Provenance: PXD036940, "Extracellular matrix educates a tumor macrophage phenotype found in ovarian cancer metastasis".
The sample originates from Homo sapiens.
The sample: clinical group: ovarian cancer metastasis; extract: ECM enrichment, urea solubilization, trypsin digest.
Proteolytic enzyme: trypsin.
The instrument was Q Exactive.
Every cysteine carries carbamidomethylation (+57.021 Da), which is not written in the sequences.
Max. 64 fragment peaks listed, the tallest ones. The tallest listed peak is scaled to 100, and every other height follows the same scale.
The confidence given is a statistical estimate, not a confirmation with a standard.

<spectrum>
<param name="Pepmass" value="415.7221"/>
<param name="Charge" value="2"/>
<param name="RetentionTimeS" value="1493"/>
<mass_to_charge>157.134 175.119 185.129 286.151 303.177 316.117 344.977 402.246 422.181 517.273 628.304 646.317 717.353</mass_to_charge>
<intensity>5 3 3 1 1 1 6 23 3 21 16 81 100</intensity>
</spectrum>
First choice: LAEDVQR
Posterior probability: 0.99
Alternatives: -
Precursor error: +0.3 ppm; Intensity explained: 97%; Backbone bonds with an ion: 6 of 6; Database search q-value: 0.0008; Protein match: EMILIN-1 (EMILIN1, Q9Y6C2); Measured neutral mass: 829.430 Da
Peak annotations: a2 = 157.134; y1 = 175.119; b2 = 185.129; y2-17 = 286.151; y2 = 303.177; internal AED = 316.117; y3 = 402.246; y4 = 517.273; y5-18 = 628.304; y5 = 646.317; y6 = 717.353